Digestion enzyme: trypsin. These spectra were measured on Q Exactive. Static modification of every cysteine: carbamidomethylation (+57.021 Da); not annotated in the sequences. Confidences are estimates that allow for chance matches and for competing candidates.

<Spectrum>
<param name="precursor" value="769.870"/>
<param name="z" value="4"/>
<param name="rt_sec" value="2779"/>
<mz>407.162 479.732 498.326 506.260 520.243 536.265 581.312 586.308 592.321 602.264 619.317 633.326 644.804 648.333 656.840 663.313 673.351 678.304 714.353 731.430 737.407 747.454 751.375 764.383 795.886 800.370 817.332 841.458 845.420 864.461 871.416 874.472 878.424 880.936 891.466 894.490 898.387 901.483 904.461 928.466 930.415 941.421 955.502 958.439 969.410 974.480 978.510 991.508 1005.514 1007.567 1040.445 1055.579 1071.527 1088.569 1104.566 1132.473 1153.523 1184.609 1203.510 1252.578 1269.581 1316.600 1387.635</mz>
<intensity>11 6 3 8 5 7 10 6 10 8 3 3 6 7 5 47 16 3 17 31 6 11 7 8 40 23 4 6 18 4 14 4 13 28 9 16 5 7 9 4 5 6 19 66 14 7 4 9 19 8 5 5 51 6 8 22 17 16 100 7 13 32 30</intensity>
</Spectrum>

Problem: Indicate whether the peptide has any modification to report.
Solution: Modifications to report: none.

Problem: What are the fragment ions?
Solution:
m/z 663.313: y5
m/z 800.370: y6
m/z 871.416: y7
m/z 958.439: y8
m/z 479.732: y8++
m/z 1071.527: y9
m/z 536.265: y9++
m/z 1184.609: y10
m/z 656.840: y11++
m/z 714.353: y12++
m/z 795.886: y13++
m/z 845.420: y14++
m/z 880.936: y15++
m/z 817.332: b7
m/z 930.415: b8
m/z 1132.473: b10
m/z 1203.510: b11
m/z 602.264: b11++
m/z 1316.600: b12
m/z 1387.635: b13
m/z 941.421: y8-NH3
m/z 648.333: y11-NH3++
m/z 928.466: y16-H2O++
m/z 407.162: int. YDQ
m/z 520.243: int. YDQL

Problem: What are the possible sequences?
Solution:
#1 AYSDWGHISDAIAVYDQLISAHPEDFR: 99%

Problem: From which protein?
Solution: Tetratricopeptide repeat (TPR)-like superfamily protein (At1g78915, F4IBX5), residues 336 to 362 (other genes whose proteins hold it: 5).

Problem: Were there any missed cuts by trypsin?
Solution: The peptide contains none.

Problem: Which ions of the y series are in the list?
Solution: y5, y6, y7, y8, y9, y10, y11, y12, y13, y14 and y15.

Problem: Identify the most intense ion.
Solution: The ion b11 gives the peak at m/z 1203.510; it corresponds to the first 11 residues (AYSDWGHISDA), charge 1+.